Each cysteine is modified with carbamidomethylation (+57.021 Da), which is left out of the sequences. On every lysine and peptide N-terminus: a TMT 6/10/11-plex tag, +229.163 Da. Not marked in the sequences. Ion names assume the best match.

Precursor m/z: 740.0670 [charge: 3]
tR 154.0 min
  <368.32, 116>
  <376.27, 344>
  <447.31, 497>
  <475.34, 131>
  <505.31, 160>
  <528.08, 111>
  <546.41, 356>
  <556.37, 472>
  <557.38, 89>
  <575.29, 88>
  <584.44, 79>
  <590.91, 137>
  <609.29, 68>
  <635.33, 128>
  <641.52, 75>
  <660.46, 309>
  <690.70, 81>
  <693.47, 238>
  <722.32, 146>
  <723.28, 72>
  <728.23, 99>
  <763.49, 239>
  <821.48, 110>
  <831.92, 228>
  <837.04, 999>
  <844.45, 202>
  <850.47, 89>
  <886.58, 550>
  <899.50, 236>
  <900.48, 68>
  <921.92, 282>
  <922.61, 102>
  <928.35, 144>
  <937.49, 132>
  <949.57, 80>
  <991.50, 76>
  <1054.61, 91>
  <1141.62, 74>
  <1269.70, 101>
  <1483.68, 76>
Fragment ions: 556.37 -> b3 or b8 2+, 376.27 -> y1, 660.46 -> y10 2+, 921.92 -> b15 2+, 899.50 -> b6, 831.92 -> y13 2+, 937.49 -> y6, 475.34 -> y2, 635.33 -> b4-H2O, 368.32 -> y4 2+, 850.47 -> y5, 1483.68 -> b12, 641.52 -> b10 2+, 900.48 -> b6 M+1
Hits:
#1 NLVPMDPN(+0.98)GLSDPYVK [80%]
#2 something else [20%]

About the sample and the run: Taxon: Homo sapiens. Conditions of this sample: run type: fraction series; strain: Jurkat; material: cells; health: T-cell acute lymphoblastic leukemia cell line; time: 4 hours; tmt channels: vehicle (DMSO) x3, ALV1 1 µM, ALV2 1 µM; fraction: 5. Proteins were digested with trypsin. MS instrument: Orbitrap Fusion Lumos | fragmentation: CID. Fragments were measured at unit resolution, so match them within 0.5 m/z.